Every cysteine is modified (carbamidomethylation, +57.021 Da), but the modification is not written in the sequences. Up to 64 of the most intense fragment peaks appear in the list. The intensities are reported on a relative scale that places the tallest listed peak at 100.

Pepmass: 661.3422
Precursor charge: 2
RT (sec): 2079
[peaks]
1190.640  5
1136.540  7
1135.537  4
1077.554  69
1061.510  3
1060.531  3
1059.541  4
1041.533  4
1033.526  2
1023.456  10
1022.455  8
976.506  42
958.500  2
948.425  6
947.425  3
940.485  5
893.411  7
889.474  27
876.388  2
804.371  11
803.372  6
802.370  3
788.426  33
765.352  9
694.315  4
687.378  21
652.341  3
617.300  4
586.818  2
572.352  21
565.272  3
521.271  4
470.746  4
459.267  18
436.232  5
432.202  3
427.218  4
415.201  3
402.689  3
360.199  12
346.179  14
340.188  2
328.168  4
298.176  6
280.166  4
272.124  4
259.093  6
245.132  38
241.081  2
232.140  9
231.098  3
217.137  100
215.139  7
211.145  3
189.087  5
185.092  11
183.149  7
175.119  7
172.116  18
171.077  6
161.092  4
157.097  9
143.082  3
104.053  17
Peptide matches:
* MLTSTTDIVQGR, probability 0.99
Molecular formula: C54H96N16O20S
Monoisotopic mass: 1320.6708 Da
Mass error: -0.7 ppm
Intensity explained: 71%
Cleavages seen: 11 of 11
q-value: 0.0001
From protein: UPF0145 protein sll118 (sll1118, P73346)
Protein's organism: Synechocystis sp.
Order taken from the database: none
Annotation: a_2 = 217.14; y_10 = 1077.55; y_9 = 976.51; b_2 = 245.13; y_7 = 788.43; y_8 = 889.47; y_6 = 687.38; y_5 = 572.35; y_4 = 459.27; imm(M) = 104.05; b_3 = 346.18; y_3 = 360.20; y_2 = 232.14; int. LT = 215.14; y_1 = 175.12; int. TS-18 = 171.08; y_11 = 1190.64; int. TS = 189.09; y_8-18^2+ = 436.23; y_10-18 = 1059.54; b_6-18 = 617.30; int. TS-28 = 161.09; b_3-18 = 328.17; b_4-18 = 415.20; y_10-17 = 1060.53; prec-18^2+ = 652.34; y_11-18^2+ = 586.82; y_9-18 = 958.50

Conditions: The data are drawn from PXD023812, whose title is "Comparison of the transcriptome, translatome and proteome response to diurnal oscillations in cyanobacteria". Organism(s): Synechocystis sp. PCC 6803 substr. GT-I. Cleaved with trypsin. Fragmentation by HCD; spectra measured on Q Exactive HF.